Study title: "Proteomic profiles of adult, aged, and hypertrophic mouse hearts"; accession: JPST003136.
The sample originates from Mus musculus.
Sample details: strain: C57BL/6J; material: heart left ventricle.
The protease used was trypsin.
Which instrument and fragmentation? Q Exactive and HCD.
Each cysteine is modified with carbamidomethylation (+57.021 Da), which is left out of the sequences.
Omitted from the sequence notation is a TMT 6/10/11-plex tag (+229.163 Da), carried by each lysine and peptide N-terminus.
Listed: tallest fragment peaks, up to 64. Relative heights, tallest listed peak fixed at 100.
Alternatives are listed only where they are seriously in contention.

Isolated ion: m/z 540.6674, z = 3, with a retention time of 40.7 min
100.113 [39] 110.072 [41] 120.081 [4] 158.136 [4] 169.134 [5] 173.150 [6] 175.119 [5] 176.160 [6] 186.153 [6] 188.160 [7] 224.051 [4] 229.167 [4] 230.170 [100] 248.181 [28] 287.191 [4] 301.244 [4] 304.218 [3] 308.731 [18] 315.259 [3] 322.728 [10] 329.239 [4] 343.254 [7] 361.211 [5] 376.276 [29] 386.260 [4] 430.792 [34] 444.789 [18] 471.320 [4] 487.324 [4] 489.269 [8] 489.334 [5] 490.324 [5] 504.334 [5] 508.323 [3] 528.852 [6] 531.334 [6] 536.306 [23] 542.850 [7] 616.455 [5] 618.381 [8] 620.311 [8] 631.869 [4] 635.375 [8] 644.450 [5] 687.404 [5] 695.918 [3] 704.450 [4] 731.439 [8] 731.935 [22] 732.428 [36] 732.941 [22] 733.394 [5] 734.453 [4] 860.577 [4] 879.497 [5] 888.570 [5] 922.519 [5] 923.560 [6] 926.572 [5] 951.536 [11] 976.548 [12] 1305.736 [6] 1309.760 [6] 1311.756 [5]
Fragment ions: 120.081 (F immonium), 230.170 (tag ion), 287.191 (b(1)), 322.728 (b(2)^2+), 376.276 (y(1)), 444.789 (b(4)^2+), 536.306 (y(2)), 542.850 (b(6)^2+), 616.455 (a(2)), 635.375 (y(3)), 644.450 (b(2)), 732.428 (y(4)), 860.577 (a(4)), 879.497 (y(5)), 888.570 (b(4)), 976.548 (y(6))
Proposed sequence: GKPFPVCK - 99%
Calculated mass: 1618.9838 Da; Backbone bonds with an ion: 7 of 7; Source protein: Titin (Ttn, A2ASS6); Protein positions: 31951-31958; Taxon: Mus musculus; Precursor neutral mass: 1618.980 Da